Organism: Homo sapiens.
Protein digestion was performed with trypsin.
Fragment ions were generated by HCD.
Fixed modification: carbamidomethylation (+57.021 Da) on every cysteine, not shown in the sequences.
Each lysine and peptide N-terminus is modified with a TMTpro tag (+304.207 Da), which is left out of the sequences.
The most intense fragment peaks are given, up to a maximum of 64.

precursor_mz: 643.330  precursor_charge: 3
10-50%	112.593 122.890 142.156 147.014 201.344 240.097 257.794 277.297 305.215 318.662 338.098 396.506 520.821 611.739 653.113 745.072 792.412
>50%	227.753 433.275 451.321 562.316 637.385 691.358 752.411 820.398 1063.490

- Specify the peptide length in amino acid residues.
  A total of 11 residues.

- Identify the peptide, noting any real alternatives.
  QEEEQDLDGEK (confidence 99%)

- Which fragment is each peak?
  305.215 [intact tag]; 433.275 [b1]; 451.321 [y1]; 562.316 [b2]; 637.385 [y3]; 691.358 [b3]; 752.411 [y4]; 792.412 [a4]; 820.398 [b4]; 1063.490 [b6]

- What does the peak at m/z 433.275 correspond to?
  The peak at m/z 433.275 is assigned to b1, which represents the first residue (Q), charge 1+.